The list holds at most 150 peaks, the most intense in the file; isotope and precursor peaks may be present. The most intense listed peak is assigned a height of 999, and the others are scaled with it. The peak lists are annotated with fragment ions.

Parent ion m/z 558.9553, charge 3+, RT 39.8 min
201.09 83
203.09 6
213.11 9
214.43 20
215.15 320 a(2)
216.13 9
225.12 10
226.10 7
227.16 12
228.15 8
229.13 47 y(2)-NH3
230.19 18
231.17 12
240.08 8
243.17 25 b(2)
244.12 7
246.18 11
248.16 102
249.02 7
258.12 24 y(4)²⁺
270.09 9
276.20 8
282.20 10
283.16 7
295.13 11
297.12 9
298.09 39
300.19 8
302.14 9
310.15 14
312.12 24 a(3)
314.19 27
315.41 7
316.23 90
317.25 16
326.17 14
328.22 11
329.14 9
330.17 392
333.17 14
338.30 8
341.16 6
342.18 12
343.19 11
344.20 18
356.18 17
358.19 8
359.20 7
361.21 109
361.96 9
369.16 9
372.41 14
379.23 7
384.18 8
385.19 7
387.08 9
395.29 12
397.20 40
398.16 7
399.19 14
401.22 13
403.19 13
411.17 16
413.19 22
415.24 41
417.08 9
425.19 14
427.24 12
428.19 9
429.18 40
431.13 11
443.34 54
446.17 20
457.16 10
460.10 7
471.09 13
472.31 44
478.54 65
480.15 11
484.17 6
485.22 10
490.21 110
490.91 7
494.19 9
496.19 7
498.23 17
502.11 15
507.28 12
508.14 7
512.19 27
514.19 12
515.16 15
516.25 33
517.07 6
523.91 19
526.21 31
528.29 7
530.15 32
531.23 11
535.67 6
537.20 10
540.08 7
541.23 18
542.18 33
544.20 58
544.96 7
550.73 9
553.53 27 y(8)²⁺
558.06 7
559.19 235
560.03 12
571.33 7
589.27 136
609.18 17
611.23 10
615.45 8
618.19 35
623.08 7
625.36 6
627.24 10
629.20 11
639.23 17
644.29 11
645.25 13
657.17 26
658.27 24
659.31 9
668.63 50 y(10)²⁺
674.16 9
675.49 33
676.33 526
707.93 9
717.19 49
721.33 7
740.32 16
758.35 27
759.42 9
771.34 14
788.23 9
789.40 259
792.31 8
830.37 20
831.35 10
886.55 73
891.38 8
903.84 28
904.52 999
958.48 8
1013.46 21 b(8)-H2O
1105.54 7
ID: ELPTEFQWEK(but)AAR
Chance of being right: 30%
Other candidates: something unlisted (70%)

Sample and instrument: Sample species: Bacillus subtilis subsp. subtilis NCIB 3610 = ATCC 6051 = DSM 10. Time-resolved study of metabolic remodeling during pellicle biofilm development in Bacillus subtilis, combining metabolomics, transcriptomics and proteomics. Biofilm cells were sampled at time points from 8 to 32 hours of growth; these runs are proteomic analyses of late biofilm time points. Recorded for this sample: strain: NCIB 3610; material: pellicle biofilm cells; time: 28 h. Protease for the digest: trypsin. The technique used to fragment the peptides was HCD. Low-resolution MS/MS; allow 0.5 m/z on fragment masses.